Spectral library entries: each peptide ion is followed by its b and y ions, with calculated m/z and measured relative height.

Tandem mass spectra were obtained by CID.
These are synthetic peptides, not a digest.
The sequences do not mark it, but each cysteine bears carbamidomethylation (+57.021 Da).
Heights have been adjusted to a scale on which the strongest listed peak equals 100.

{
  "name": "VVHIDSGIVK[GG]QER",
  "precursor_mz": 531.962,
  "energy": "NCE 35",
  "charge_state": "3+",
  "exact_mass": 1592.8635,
  "mz": [175.119, 199.144, 304.162, 336.203, 337.683, 354.687, 387.217, 411.229, 432.220, 443.759, 449.287, 460.764, 472.270, 515.786, 564.314, 573.299, 581.833, 629.841, 645.862, 651.346, 674.358, 698.371, 708.367, 710.383, 773.426, 821.452, 920.520, 1145.591],
  "y": [11, 8, 29, 24, 53, 3, 100, 8, 97, 13, 8, 11, 8, 34, 26, 18, 29, 55, 13, 5, 97, 87, 39, 26, 45, 97, 37, 3],
  "assignment": ["y1", "b2", "y2", "b3", "y4^2", "b7^2", "y5^2", "b8^2", "y3", "y6^2", "b4", "b9^2", "y7^2", "y8^2", "b5", "y9^2", "b10^2", "y10^2", "b11^2", "b6", "y4", "y11^2", "b7", "b12^2", "y5", "b8", "b9", "y9"]
}

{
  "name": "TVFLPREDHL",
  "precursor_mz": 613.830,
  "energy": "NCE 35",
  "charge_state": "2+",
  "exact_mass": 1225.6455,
  "mz": [201.123, 269.161, 348.192, 384.188, 440.238, 461.276, 513.772, 548.283, 558.329, 563.306, 669.331, 714.430, 766.384, 843.472, 879.468, 958.499, 1026.537, 1095.558],
  "y": [12, 7, 30, 13, 12, 7, 95, 67, 13, 8, 3, 3, 100, 10, 27, 17, 63, 3],
  "assignment": ["b2", "y2", "b3", "y3", "y7^2", "b4", "y8^2", "b9^2", "b5", "y9^2", "y5", "b6", "y6", "b7", "y7", "b8", "y8", "b9"]
}

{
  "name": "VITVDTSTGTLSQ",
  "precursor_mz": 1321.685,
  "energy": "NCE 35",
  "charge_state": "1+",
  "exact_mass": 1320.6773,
  "mz": [528.303, 606.309, 629.350, 693.341, 716.383, 794.389, 817.430, 874.452, 909.416, 975.499, 1008.484, 1088.583, 1109.532, 1175.615],
  "y": [4, 20, 7, 26, 7, 24, 13, 15, 28, 61, 28, 85, 30, 100],
  "assignment": ["b5", "y6", "b6", "y7", "b7", "y8", "b8", "b9", "y9", "b10", "y10", "b11", "y11", "b12"]
}

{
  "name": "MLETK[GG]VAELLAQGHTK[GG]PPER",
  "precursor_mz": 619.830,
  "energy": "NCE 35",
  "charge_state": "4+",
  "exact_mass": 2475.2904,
  "mz": [201.111, 245.132, 249.637, 359.184, 370.706, 374.174, 401.214, 408.718, 412.214, 421.230, 444.236, 449.909, 475.222, 487.604, 489.759, 498.267, 508.758, 518.270, 530.618, 545.956, 554.297, 565.300, 579.638, 582.299, 587.320, 657.360, 660.351, 668.032, 674.360, 692.702, 701.715, 717.360, 721.390, 725.053, 730.902, 740.405, 744.729, 749.900, 782.424, 795.423, 816.428, 818.430, 830.942, 841.453, 868.954, 880.476, 887.466, 978.512, 1001.545, 1016.508, 1035.533, 1129.592],
  "y": [2, 7, 1, 1, 1, 5, 2, 2, 4, 3, 5, 8, 4, 8, 9, 32, 5, 28, 3, 2, 11, 24, 4, 31, 12, 11, 7, 7, 100, 3, 10, 7, 7, 4, 36, 9, 40, 4, 16, 30, 16, 3, 20, 8, 2, 5, 5, 1, 1, 6, 2, 5],
  "assignment": ["y3^2", "b2", "y4^2", "b5^2", "y5^2", "b3", "y3", "b6^2", "y10^3", "y6^2", "b7^2", "y11^3", "b4", "y12^3", "y7^2", "y4", "b8^2", "y8^2", "y13^3", "b14^3", "y14^3", "b9^2", "b15^3", "y9^2", "y15^3", "b11^2", "b16^3", "y16^3", "y11^2", "b17^3", "y17^3", "b5", "b12^2", "b18^3", "y12^2", "y5", "y18^3", "b13^2", "y19^3", "y13^2", "b6", "b14^2", "y14^2", "y6", "b15^2", "y15^2", "b7", "y7", "y16^2", "b8", "y8", "b9"]
}

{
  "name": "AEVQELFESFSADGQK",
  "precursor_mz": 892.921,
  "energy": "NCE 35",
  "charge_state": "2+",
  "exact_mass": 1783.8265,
  "mz": [300.155, 332.193, 428.214, 447.220, 518.257, 557.257, 558.254, 605.289, 670.341, 743.346, 752.357, 792.881, 817.409, 839.389, 857.402, 946.452, 968.432, 1033.484, 1115.500, 1180.552, 1228.584, 1267.584, 1338.621, 1357.627, 1453.648, 1485.686, 1510.670, 1638.728],
  "y": [3, 12, 4, 14, 19, 14, 4, 55, 29, 18, 50, 12, 36, 82, 3, 34, 74, 21, 100, 15, 36, 10, 4, 24, 8, 6, 1, 6],
  "assignment": ["b3", "y3", "b4", "y4", "y5", "b5", "y10^2", "y6", "b6", "y13^2", "y7", "y14^2", "b7", "y8", "y15^2", "b8", "y9", "b9", "y10", "b10", "y11", "b11", "b12", "y12", "b13", "y13", "b14", "b15"]
}

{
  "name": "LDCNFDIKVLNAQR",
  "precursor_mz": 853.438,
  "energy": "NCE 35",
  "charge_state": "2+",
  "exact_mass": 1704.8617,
  "mz": [303.178, 374.215, 389.149, 471.298, 488.258, 503.192, 601.342, 602.346, 650.260, 659.367, 700.410, 702.353, 739.383, 765.287, 766.382, 796.896, 828.505, 878.371, 941.589, 1006.466, 1056.616, 1105.535, 1203.684, 1218.619, 1317.727, 1332.662, 1403.699, 1531.757],
  "y": [2, 5, 2, 4, 16, 2, 40, 9, 10, 6, 39, 4, 100, 24, 6, 10, 45, 11, 49, 3, 25, 16, 8, 7, 4, 3, 2, 4],
  "assignment": ["y2", "y3", "b3", "y8^2", "y4", "b4", "y5", "y10^2", "b5", "y11^2", "y6", "b12^2", "y12^2", "b6", "b13^2", "y13^2", "y7", "b7", "y8", "b8", "y9", "b9", "y10", "b10", "y11", "b11", "b12", "b13"]
}

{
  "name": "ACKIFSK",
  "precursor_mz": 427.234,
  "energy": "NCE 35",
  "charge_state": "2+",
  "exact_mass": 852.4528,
  "mz": [147.113, 232.075, 234.145, 311.700, 360.170, 381.213, 391.715, 473.254, 494.297, 620.323, 622.392, 707.354, 782.423],
  "y": [6, 25, 14, 2, 8, 52, 64, 16, 47, 15, 100, 15, 4],
  "assignment": ["y1", "b2", "y2", "y5^2", "b3", "y3", "y6^2", "b4", "y4", "b5", "y5", "b6", "y6"]
}

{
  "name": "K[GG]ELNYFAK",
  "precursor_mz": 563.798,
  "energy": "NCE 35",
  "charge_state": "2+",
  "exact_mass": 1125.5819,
  "mz": [218.150, 365.218, 372.188, 485.272, 528.282, 599.315, 642.325, 755.409, 762.378, 884.451, 909.446, 980.484],
  "y": [9, 18, 17, 15, 20, 6, 28, 100, 13, 19, 15, 17],
  "assignment": ["y2", "y3", "b2", "b3", "y4", "b4", "y5", "y6", "b5", "y7", "b6", "b7"]
}

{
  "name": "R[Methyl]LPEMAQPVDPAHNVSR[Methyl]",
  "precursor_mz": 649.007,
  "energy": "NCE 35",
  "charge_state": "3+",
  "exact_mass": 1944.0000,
  "mz": [189.135, 276.167, 284.208, 313.672, 321.176, 349.191, 356.694, 375.235, 381.261, 397.717, 420.723, 455.230, 469.250, 489.278, 504.765, 510.303, 518.784, 553.291, 576.298, 617.320, 624.824, 626.337, 641.344, 660.342, 697.374, 712.381, 718.359, 728.872, 782.880, 785.893, 794.427, 831.407, 835.428, 840.440, 878.944, 887.949, 909.454, 937.492, 1008.522, 1036.561, 1105.575, 1151.588, 1319.678],
  "y": [2, 3, 2, 17, 2, 4, 21, 3, 2, 67, 7, 21, 12, 17, 2, 15, 7, 79, 2, 12, 11, 27, 26, 3, 8, 20, 5, 10, 2, 6, 65, 3, 8, 100, 4, 3, 36, 8, 7, 11, 34, 37, 2],
  "assignment": ["y1", "y2", "b2", "y5^2", "b5^2", "y6^2", "b6^2", "y3", "b3", "y7^2", "b7^2", "y8^2", "b8^2", "y4", "y9^2", "b4", "b9^2", "y10^2", "b10^2", "y11^2", "b11^2", "y5", "b5", "b12^2", "y6", "b6", "y13^2", "b13^2", "y14^2", "b14^2", "y7", "y15^2", "b15^2", "b7", "b16^2", "y16^2", "y8", "b8", "y9", "b9", "y10", "b10", "b12"]
}

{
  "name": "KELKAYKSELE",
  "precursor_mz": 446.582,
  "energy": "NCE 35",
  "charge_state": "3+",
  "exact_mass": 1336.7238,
  "mz": [148.060, 258.145, 261.145, 285.684, 303.161, 367.216, 371.229, 384.692, 390.187, 420.211, 431.263, 474.779, 477.219, 484.258, 499.324, 539.301, 540.800, 570.361, 595.843, 605.314, 733.424, 768.377, 839.415],
  "y": [33, 3, 7, 3, 1, 4, 9, 3, 5, 15, 39, 3, 3, 5, 15, 17, 19, 3, 100, 37, 5, 5, 4],
  "assignment": ["y1", "b2", "y2", "b5^2", "y5^2", "b6^2", "b3", "y6^2", "y3", "y7^2", "b7^2", "b8^2", "y4", "y8^2", "b4", "b9^2", "y9^2", "b5", "b10^2", "y5", "b6", "y6", "y7"]
}

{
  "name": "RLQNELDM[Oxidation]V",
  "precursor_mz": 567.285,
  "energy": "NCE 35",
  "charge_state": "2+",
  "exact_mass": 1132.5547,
  "mz": [265.122, 270.192, 380.149, 398.251, 435.227, 493.233, 508.745, 512.294, 622.275, 641.337, 736.318, 754.421, 864.377, 869.448, 1016.483],
  "y": [13, 3, 22, 16, 6, 13, 100, 7, 3, 20, 9, 37, 2, 27, 9],
  "assignment": ["y2", "b2", "y3", "b3", "b7^2", "y4", "b8^2", "b4", "y5", "b5", "y6", "b6", "y7", "b7", "b8"]
}

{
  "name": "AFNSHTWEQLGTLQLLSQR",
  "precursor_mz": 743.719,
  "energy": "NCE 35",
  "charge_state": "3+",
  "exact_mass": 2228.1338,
  "mz": [303.178, 372.722, 390.210, 503.294, 551.241, 564.840, 607.783, 616.378, 636.294, 658.294, 686.818, 807.389, 844.374, 857.520, 863.931, 920.473, 958.568, 963.989, 973.416, 1015.589, 1028.018, 1101.475, 1214.559, 1271.580],
  "y": [3, 1, 39, 15, 5, 1, 9, 10, 2, 2, 6, 9, 2, 4, 39, 100, 2, 15, 3, 5, 10, 3, 3, 1],
  "assignment": ["y2", "y6^2", "y3", "y4", "b9^2", "y10^2", "b10^2", "y5", "b11^2", "b6", "b12^2", "b14^2", "b7", "y7", "b15^2", "b16^2", "y8", "b17^2", "b8", "y9", "b18^2", "b9", "b10", "b11"]
}

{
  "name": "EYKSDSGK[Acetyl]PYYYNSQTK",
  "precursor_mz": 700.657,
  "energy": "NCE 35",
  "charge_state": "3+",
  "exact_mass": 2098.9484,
  "mz": [452.214, 463.251, 469.217, 517.743, 577.294, 582.272, 599.275, 667.325, 680.806, 740.357, 762.338, 767.321, 819.360, 903.421, 904.429, 926.905, 937.426, 977.429, 1066.484, 1163.537],
  "y": [2, 2, 8, 2, 5, 100, 4, 2, 9, 16, 1, 3, 1, 11, 4, 2, 21, 1, 3, 29],
  "assignment": ["y7^2", "y4", "b8^2", "b9^2", "y5", "y9^2", "b10^2", "y10^2", "b11^2", "y6", "b12^2", "b7", "b13^2", "y7", "y15^2", "b15^2", "b8", "b16^2", "y8", "y9"]
}